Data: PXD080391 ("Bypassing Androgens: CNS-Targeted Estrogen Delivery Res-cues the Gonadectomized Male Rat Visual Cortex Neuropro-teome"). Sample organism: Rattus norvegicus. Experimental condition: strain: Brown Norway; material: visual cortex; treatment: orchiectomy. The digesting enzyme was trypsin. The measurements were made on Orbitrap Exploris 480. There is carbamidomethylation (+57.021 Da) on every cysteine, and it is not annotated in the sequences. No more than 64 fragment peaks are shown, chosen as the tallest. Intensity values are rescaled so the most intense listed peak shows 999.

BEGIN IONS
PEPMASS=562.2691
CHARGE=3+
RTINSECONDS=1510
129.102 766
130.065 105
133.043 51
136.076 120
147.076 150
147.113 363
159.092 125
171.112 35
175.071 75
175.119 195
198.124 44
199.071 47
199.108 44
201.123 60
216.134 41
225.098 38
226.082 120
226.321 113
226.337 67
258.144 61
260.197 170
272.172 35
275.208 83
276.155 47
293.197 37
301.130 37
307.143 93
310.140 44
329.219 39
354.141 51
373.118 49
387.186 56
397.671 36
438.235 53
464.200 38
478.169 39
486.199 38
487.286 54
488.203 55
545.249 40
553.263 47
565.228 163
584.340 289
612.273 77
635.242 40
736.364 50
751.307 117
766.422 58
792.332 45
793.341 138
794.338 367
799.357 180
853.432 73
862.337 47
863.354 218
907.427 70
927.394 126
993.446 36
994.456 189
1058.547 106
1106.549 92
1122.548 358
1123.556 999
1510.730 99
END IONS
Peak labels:
147.11 y1
275.21 y2
487.29 y4
584.34 y5
1510.73 y12
175.07 b2
129.10 y1-H2O
147.08 a2
159.09 imm. W
Match: SSPERNDWEPPDKK (0.90)
Mods: none
Formula: C72H109N21O26
Theoretical neutral mass: 1683.7853 Da
Precursor mass error: +0.1 ppm
Share of listed intensity explained: 26%
Cleavages seen: 5 of 13
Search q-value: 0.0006
Residues the ladder does not order: P3-E9, P11-D12